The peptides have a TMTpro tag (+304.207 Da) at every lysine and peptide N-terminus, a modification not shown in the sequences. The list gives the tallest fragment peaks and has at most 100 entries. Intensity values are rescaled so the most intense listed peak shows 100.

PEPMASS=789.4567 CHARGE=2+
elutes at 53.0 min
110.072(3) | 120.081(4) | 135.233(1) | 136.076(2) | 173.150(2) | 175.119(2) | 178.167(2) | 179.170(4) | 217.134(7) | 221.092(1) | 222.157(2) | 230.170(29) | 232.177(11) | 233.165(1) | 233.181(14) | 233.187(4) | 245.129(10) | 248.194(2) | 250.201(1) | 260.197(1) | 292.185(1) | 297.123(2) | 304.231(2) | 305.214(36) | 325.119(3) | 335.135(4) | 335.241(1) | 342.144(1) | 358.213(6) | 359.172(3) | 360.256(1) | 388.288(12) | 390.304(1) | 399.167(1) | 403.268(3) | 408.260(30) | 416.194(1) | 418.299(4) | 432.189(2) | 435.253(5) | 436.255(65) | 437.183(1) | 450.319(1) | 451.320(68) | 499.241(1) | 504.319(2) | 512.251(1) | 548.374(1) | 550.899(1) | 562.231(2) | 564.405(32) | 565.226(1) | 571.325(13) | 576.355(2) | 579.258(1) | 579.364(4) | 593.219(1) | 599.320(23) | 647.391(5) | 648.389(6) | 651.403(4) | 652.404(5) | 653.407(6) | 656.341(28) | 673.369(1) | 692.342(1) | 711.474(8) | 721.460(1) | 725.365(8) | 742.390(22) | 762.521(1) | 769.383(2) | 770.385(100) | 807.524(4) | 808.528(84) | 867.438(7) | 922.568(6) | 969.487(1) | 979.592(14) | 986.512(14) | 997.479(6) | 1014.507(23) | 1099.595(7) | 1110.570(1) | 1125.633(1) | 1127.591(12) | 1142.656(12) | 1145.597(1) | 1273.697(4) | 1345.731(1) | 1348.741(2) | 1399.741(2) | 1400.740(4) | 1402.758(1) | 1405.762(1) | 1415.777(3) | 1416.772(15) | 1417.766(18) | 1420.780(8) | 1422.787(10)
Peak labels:
451.32	y1
564.41	y2
711.47	y3
808.53	y4
922.57	y5
979.59	y6
1142.66	y7
436.26	b1
599.32	b2
656.34	b3
770.39	b4
867.44	b5
1014.51	b6
1127.59	b7
1125.63	y7-NH3
997.48	b6-NH3
1110.57	b7-NH3
408.26	a1
571.33	a2
742.39	a4
986.51	a6
1099.60	a7
217.13	internal PF-CO
221.09	internal YG
245.13	internal PF
335.14	internal YGN
358.21	internal PFL
359.17	internal NPF
416.19	internal GNPF
432.19	internal YGNP
120.08	imm. F
136.08	imm. Y
305.21	tag ion
Suggested sequence: MYGNPFLK
Estimated confidence: 0.99
Mods: only the fixed ones
Chemical formula: C62[13C]14H118N12[15N]4O17S
Monoisotopic mass: 1576.8933 Da
Precursor mass error: +3.5 ppm
Share of listed intensity explained: 72%
Bonds covered: 7 of 7
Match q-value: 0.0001
Taxon: Mus musculus
Precursor neutral mass: 1576.899 Da
Order not shown by the fragments: none

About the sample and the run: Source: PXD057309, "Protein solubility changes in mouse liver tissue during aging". Sample source (organism): Mus musculus. Proteolysis was carried out with trypsin. Measured on Orbitrap Exploris 480 (HCD).